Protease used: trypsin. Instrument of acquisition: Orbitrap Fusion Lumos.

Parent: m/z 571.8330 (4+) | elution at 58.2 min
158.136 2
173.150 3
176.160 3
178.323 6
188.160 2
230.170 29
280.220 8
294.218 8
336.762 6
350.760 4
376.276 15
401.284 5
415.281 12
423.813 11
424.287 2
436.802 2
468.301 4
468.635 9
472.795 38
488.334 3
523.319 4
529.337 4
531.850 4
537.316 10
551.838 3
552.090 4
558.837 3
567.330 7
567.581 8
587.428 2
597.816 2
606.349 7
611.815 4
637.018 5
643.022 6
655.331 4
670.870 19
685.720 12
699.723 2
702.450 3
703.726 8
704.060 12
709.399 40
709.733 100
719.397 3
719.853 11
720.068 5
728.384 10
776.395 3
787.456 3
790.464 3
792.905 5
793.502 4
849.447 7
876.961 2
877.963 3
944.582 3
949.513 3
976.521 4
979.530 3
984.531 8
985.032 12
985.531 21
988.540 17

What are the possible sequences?
  (tmt)-K(tmt)LEDEC(mmts)SELK(tmt)K(tmt) [almost certain]

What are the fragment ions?
376.276 = y1+, 423.813 = y3++, 488.334 = y4++, 531.850 = y5++, 606.349 = y6++, 670.870 = y7++, 728.384 = y8++, 792.905 = y9++, 849.447 = y10++, 587.428 = b1+, 294.218 = b1++, 350.760 = b2++, 415.281 = b3++, 944.582 = b4+, 472.795 = b4++, 537.316 = b5++, 611.815 = b6++, 655.331 = b7++, 719.853 = b8++, 776.395 = b9++, 637.018 = b10+++, 567.330 = precursor-H2O++++, 567.581 = precursor-NH3++++, 230.170 = tag ion

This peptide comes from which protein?
Myosin-2 (Myh2, G3UW82), residues 949 to 959; it is shared, with other genes numbering 6.